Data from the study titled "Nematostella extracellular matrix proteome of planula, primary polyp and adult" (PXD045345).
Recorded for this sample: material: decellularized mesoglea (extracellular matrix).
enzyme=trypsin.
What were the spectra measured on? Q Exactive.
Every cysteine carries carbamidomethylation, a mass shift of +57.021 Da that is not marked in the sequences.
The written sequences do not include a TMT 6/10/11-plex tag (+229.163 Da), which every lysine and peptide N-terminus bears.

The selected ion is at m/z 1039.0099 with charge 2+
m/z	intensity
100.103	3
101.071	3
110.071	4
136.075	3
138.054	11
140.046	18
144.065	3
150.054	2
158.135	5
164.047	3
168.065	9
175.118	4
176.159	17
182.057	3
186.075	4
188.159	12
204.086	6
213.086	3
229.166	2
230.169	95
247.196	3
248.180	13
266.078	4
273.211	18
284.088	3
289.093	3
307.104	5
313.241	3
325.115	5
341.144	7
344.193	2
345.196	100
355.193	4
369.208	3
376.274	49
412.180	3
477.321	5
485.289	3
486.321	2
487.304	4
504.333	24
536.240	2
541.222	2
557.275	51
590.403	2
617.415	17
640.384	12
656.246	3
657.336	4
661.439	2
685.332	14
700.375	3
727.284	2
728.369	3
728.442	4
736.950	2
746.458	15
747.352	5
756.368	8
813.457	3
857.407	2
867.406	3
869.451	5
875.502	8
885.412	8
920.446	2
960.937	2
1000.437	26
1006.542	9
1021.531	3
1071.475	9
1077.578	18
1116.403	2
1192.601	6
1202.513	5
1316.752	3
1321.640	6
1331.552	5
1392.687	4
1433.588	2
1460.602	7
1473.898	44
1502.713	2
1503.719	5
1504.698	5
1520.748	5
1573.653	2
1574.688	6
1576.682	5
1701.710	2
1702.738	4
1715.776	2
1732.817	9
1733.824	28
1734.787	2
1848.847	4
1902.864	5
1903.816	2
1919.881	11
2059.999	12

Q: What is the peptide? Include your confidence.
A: {"DPDQAEDAMEELQK": "99%"}

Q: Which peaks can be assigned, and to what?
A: immonium Q = 101.071, int PD = 213.086, tag ion = 230.169, int PDQ = 341.144, b1 = 345.196, y1 = 376.274, int PDQA = 412.180, y2-H2O = 486.321, y2-NH3 = 487.304, y2 = 504.333, int PDQAE = 541.222, b3 = 557.275, y3 = 617.415, int PDQAED = 656.246, a4 = 657.336, b4 = 685.332, a5 = 728.369, y4-H2O = 728.442, y4 = 746.458, b5 = 756.368, b6-H2O = 867.406, y5 = 875.502, b6 = 885.412, b7 = 1000.437, y6 = 1006.542, b8 = 1071.475, y7 = 1077.578, y8 = 1192.601, b9 = 1202.513, y9 = 1321.640, b10 = 1331.552, y10 = 1392.687, b11 = 1460.602, y11-NH3 = 1503.719, y11 = 1520.748, y13 = 1732.817

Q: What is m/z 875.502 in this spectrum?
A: Ion: y5. m/z: 875.502. Corresponds to the last 5 residues (EELQK), charge 1+.